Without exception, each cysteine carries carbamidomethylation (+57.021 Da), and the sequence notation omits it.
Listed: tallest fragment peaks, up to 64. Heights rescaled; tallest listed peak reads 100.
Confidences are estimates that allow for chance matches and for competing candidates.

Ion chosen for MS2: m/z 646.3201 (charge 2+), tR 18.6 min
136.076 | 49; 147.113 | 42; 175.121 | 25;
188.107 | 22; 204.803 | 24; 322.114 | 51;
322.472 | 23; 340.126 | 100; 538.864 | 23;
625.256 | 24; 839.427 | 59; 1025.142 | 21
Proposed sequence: SDHISTNYNIK (good, 85%)
Share of listed intensity explained: 65%; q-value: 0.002; Measured neutral mass: 1290.626 Da; Order not shown by the fragments: S1-H3, S5-I10
Identified fragments:
136.08  Y immonium
147.11  y(1)
322.11  b(3)-18
340.13  b(3)
839.43  y(7)

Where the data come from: Sample details: organism: Plasmodium falciparum; strain: NF54; extract: streptavidin pull-down of biotinylated proteins; method: nanoLC-MS/MS Orbitrap Exploris 480 DDA positive mode. Proteins were digested with trypsin. Fragmentation = HCD.